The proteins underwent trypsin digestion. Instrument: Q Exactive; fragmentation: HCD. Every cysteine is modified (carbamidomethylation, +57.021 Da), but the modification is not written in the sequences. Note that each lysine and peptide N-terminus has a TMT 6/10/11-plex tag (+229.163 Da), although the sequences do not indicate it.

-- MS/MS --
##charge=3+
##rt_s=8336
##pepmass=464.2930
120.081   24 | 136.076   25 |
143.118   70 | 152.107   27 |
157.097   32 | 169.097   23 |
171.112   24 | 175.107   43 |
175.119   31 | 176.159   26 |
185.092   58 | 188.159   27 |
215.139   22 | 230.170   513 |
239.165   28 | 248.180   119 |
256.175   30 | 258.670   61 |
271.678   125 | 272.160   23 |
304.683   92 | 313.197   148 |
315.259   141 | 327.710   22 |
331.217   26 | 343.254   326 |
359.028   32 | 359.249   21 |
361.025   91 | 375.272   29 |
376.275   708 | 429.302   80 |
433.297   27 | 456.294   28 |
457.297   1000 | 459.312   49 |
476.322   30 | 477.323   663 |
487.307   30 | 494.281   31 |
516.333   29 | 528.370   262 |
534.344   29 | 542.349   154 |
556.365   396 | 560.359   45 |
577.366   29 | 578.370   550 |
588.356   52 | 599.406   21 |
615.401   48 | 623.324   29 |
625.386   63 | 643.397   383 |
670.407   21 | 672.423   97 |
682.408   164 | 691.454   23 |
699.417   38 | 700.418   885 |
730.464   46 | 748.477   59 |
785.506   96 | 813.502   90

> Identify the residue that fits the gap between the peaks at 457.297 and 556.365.
The two peaks differ by 99.068; this matches valine (V), residue mass 99.068.

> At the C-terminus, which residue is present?
K (lysine).

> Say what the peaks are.
376.275 = y1 +K, 477.323 = y2 +T, 239.165 = y2++, 578.370 = y3 +T, 691.454 = y4 +L, 748.477 = y5 +G, 343.254 = b1 +I, 457.297 = b2 +N, 556.365 = b3 +V, 643.397 = b4 +S, 700.418 = b5 +G, 813.502 = b6 +L, 359.249 = y1-NH3, 459.312 = y2-H2O, 560.359 = y3-H2O, 730.464 = y5-H2O, 625.386 = b4-H2O, 682.408 = b5-H2O, 315.259 = a1, 429.302 = a2, 528.370 = a3, 615.401 = a4, 672.423 = a5, 785.506 = a6, 143.118 = int(GL-CO), 171.112 = int(GL), 215.139 = int(LT), 272.160 = int(GLT), 230.170 = whole tag

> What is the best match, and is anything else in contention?
INVSGLTTK
Reliability: confident, 99%
Other possibilities: none

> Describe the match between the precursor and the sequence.
m/z (calc) = 464.2938; error = -1.8 ppm.

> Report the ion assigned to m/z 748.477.
The peak at m/z 748.477 comes from y5, that is, the last 5 residues (GLTTK), charge 1+.

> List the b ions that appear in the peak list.
b1, b2, b3, b4, b5 and b6.